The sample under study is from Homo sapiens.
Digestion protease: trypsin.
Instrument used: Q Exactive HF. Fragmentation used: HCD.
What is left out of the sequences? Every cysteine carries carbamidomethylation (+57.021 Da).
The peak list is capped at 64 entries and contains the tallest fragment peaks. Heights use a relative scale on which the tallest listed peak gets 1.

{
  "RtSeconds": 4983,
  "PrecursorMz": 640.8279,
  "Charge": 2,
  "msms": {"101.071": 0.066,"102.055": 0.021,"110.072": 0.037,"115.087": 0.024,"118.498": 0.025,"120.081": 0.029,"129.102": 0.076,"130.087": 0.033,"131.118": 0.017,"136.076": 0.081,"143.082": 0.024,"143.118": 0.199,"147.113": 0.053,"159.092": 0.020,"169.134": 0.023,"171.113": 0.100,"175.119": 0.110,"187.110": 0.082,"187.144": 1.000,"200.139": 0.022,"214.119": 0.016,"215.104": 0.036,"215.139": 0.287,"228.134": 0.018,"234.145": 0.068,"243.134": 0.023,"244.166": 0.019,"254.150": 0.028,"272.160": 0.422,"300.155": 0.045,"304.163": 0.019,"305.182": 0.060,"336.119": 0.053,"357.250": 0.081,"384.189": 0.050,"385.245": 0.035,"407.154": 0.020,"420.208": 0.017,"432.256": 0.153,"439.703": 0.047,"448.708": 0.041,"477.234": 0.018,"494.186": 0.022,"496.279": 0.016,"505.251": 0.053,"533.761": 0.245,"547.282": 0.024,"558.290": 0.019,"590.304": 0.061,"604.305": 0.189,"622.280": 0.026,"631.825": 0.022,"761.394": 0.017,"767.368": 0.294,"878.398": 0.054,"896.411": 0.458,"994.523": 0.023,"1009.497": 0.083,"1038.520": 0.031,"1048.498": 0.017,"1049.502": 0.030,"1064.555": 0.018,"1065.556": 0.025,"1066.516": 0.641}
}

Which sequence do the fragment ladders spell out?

Taking the precursor at m/z 640.8279 with its charge of 2+, we get a neutral mass of 1279.641 Da.

y ladder from the C-terminus, baseline water + proton = 19.018:
y1 175.119: +156.101 = R
y2 304.163: +129.044 = E
y3 432.256: +128.093 = K
y4 547.282: +115.026 = D
y5 604.305: +57.023 = G
y6 767.368: +163.063 = Y
y7 896.411: +129.043 = E
y8 1009.497: +113.086 = L/I
y9 1066.516: +57.019 = G
The gap from the last y ion to the whole peptide (MH+) is 214.13, which corresponds to a gap that fits L/I + T (order open)

b series | from N-terminus | start H+ (1.007):
b2 215.139: +214.132 = a gap that fits L/I + T (order open)
b3 272.160: +57.021 = G
b4 385.245: +113.085 = L/I

Together the steps give <214.132>GLEYGDKER, with each open stretch written as its mass. Mass does not tell L from I, so L stands for either.

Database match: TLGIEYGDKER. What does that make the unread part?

214.132: TL, 214.132 by calculation
Calculated mass 1279.641 Da; observed 1279.641 Da.

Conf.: 0.99
Fragment annotation: 102.055 [imm. E] | 136.076 [imm. Y] | 143.118 [internal-LG-CO] | 171.113 [internal-LG] | 175.119 [y1] | 187.144 [a2] | 215.139 [b2] | 243.134 [internal-IE] | 244.166 [a3] | 254.150 [b3-H2O] | 272.160 [b3] | 300.155 [internal-GIE] | 304.163 [y2] | 336.119 [internal-YGD] | 357.250 [a4] | 384.189 [y6^2+] | 385.245 [b4] | 432.256 [y3] | 439.703 [y7-H2O^2+] | 448.708 [y7^2+] | 496.279 [b5-H2O] | 505.251 [y8^2+] | 533.761 [y9^2+] | 547.282 [y4] | 590.304 [y10^2+] | 604.305 [y5] | 631.825 [prec-H2O^2+] | 767.368 [y6] | 878.398 [y7-H2O] | 896.411 [y7] | 1009.497 [y8] | 1048.498 [y9-H2O] | 1066.516 [y9]